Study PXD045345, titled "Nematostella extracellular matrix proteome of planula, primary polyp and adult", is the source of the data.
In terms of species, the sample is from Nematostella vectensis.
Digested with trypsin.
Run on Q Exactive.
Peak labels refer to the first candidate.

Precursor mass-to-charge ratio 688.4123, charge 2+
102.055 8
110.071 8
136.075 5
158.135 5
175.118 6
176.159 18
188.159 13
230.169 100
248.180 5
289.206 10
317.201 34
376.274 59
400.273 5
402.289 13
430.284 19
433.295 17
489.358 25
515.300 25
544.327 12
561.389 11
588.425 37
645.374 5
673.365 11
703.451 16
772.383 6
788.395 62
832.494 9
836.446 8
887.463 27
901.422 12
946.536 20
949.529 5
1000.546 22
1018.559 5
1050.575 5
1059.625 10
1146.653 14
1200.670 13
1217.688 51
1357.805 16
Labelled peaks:
ion	m/z
y1 +K[+229.1629]	376.274
y2 +L	489.358
y3 +V	588.425
y4 +D	703.451
y5 +E	832.494
y6 +N	946.536
y7 +I	1059.625
b1 +[+229.1629]-S	317.201
b2 +I	430.284
b3 +N	544.327
b4 +E	673.365
b5 +D	788.395
b6 +V	887.463
b7 +L	1000.546
a1	289.206
a2	402.289
a4	645.374
imm E	102.055
whole tag	230.169
Match: [+229.1629]-SINEDVLK[+229.1629] - 0.99
Elemental formula: C55[13C]8H108N12[15N]2O19
Calculated mass: 1374.8124 Da
Error: -1.7 ppm
Bonds covered: 7 of 7
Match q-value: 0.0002